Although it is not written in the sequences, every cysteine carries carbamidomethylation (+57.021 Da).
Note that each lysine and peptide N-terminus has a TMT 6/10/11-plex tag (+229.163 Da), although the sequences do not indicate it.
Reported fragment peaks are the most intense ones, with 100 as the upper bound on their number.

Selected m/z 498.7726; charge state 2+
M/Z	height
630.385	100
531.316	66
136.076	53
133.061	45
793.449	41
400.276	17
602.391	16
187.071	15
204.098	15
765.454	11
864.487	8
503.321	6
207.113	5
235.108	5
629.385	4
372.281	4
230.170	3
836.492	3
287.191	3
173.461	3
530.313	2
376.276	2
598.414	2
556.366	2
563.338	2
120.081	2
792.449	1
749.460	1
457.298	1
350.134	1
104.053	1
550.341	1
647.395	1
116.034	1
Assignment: GLMVYAN
Certainty: almost certain, 99%
Mods: only the fixed ones
Calculated mass: 995.5313 Da
Cleavages seen: 6 of 6
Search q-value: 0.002
Protein: A-kinase anchor protein 4 (AKAP4, Q5JQC9)
Species: Homo sapiens
Specificity: one end was not made by the enzyme
Order not fixed by the main ion series: none
Assignments: y1+ 133.06 | y2+ 204.10 | b1+ 287.19 | b2+ 400.28 | b3+ 531.32 | b4+ 630.39 | b5+ 793.45 | b6+ 864.49 | y1-NH3+ 116.03 | y2-NH3+ 187.07 | y3-NH3+ 350.13 | a2+ 372.28 | a3+ 503.32 | a4+ 602.39 | a5+ 765.45 | a6+ 836.49 | YA-CO internal 207.11 | YA internal 235.11 | Imm-M 104.05 | Imm-Y 136.08 | cleaved tag 230.17

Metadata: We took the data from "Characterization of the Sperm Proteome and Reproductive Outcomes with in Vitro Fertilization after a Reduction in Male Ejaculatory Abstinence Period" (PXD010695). The sample was taken from Homo sapiens. The sample: material: sperm from semen; clinical group: normal. Proteins were subjected to digestion with trypsin. Mass spectrometer Orbitrap Fusion, fragmentation HCD.